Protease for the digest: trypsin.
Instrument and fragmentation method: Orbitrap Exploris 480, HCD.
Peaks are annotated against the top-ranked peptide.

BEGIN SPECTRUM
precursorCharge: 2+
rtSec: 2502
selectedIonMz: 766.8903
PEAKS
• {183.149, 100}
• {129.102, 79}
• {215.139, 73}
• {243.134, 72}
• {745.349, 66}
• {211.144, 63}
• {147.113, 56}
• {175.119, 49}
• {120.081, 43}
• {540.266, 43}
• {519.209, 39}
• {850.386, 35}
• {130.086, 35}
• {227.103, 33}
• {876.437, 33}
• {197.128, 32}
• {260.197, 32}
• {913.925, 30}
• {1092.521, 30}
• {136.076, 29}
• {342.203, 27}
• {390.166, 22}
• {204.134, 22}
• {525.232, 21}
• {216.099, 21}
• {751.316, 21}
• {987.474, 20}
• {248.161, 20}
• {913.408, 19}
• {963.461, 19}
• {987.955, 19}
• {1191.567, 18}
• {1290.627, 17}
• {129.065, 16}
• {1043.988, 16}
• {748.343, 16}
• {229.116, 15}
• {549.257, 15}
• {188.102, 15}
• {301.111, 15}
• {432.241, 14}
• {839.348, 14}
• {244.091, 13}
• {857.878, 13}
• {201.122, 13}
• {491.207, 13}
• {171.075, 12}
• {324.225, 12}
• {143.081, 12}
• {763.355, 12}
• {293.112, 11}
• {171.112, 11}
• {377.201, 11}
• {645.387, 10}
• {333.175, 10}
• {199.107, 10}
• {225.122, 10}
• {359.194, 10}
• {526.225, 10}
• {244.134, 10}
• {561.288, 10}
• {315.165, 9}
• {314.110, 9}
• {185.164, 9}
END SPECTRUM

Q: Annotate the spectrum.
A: {"147.113": "y1", "549.257": "y6", "751.316": "y8", "850.386": "y9", "963.461": "y10", "1092.521": "y11", "1191.567": "y12", "243.134": "b2", "342.203": "b3", "129.102": "y1-H2O", "130.086": "y1-NH3", "225.122": "b2-H2O", "215.139": "a2", "244.134": "b2 isotope"}

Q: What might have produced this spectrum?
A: IEVVEIVSDGSSGNK (99%)